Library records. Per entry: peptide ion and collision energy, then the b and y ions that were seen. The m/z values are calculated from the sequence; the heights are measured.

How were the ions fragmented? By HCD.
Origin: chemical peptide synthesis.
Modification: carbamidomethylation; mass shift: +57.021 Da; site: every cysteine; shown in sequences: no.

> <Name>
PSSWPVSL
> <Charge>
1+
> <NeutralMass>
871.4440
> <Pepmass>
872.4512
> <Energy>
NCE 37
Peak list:
mz[185.092]=52 b2
mz[219.134]=33 y2
mz[272.124]=100 b3
mz[318.202]=7 y3
mz[415.255]=35 y4
mz[458.203]=19 b4
mz[555.256]=13 b5
mz[601.334]=7 y5
//

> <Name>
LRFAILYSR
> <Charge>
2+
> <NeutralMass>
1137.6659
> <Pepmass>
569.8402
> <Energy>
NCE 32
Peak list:
mz[175.119]=54 y1
mz[262.151]=10 y2
mz[270.192]=28 b2
mz[357.737]=2 b6^2
mz[417.261]=5 b3
mz[425.214]=14 y3
mz[435.248]=1 y7^2
mz[488.298]=6 b4
mz[513.298]=15 y8^2
mz[538.298]=39 y4
mz[601.382]=26 b5
mz[651.382]=25 y5
mz[714.466]=48 b6
mz[722.420]=35 y6
mz[869.488]=100 y7
mz[877.529]=29 b7
mz[964.561]=18 b8
//

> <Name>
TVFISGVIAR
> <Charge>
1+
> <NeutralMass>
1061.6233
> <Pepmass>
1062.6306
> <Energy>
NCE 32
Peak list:
mz[175.119]=100 y1
mz[201.123]=41 b2
mz[246.156]=21 y2
mz[348.192]=86 b3
mz[359.240]=13 y3
mz[461.276]=25 b4
mz[515.330]=25 y5
mz[548.308]=14 b5
mz[602.362]=16 y6
mz[605.329]=49 b6
mz[704.398]=39 b7
mz[715.446]=13 y7
//

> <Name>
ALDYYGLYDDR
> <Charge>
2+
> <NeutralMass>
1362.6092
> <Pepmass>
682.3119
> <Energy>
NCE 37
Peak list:
mz[175.119]=62 y1
mz[185.128]=56 b2
mz[290.146]=96 y2
mz[300.155]=87 b3
mz[405.173]=12 y3
mz[463.219]=4 b4
mz[568.236]=23 y4
mz[681.320]=13 y5
mz[738.342]=100 y6
mz[901.405]=66 y7
mz[1064.468]=33 y8
mz[1179.495]=35 y9
//

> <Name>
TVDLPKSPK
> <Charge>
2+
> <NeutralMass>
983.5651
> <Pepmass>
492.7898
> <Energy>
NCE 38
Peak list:
mz[147.113]=14 y1
mz[201.123]=66 b2
mz[244.166]=51 y2
mz[278.676]=6 y5^2
mz[316.150]=59 b3
mz[331.198]=60 y3
mz[335.218]=2 y6^2
mz[392.732]=3 y7^2
mz[442.266]=2 y8^2
mz[459.293]=9 y4
mz[556.345]=100 y5
mz[669.429]=30 y6
mz[741.414]=3 b7
mz[784.456]=59 y7
mz[883.525]=4 y8
//